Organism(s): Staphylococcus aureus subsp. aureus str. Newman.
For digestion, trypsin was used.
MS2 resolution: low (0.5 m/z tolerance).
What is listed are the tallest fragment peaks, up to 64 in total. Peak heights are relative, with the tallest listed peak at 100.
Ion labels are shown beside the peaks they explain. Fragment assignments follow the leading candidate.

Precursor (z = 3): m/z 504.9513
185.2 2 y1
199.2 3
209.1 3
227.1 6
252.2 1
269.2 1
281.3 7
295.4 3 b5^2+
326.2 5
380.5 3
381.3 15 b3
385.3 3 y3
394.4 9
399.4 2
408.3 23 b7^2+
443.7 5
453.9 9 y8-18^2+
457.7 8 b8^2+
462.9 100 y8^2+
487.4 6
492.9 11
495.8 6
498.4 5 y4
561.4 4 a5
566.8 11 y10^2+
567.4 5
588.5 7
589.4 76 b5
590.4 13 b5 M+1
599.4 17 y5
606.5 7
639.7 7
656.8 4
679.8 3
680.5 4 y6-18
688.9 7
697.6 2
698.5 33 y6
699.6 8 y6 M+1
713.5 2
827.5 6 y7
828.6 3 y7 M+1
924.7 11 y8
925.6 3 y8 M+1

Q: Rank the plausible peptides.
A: VR[+10.0083]DAHPEVTLTVR[+10.0083] - 99%

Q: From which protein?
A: Organic hydroperoxide resistance protein-like (SAV0828, Q99VH8), residues 68 to 80.

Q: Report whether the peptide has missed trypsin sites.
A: Missed cleavages: none.